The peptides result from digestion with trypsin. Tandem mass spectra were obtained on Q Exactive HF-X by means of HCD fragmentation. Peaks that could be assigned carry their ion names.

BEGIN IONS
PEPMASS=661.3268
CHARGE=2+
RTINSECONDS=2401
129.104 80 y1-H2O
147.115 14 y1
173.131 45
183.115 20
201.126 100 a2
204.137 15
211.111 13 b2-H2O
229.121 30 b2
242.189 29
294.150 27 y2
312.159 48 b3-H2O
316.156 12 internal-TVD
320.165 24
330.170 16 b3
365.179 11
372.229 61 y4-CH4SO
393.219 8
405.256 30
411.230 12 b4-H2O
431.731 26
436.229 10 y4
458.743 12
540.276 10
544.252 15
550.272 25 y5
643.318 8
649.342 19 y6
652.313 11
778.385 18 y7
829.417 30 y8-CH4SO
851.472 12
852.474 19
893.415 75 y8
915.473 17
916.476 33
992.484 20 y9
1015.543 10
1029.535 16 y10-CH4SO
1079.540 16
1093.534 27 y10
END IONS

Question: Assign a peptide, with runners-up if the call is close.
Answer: EVTVDEVNAAM[+15.9949]K
Reliability: 99%

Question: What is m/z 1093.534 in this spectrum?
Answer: m/z 1093.534: y10, the last 10 residues (TVDEVNAAMK), charge 1+.

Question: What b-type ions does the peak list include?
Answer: b2 and b3.

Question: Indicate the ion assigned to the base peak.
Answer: m/z 201.126, ion a2, the first 2 residues (EV), charge 1+, minus CO.

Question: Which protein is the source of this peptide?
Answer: Glyceraldehyde-3-phosphate dehydrogenase (gap, A0AB35FY40, Leuconostoc gelidum), residues 257 to 268 (shared; other genes: 1).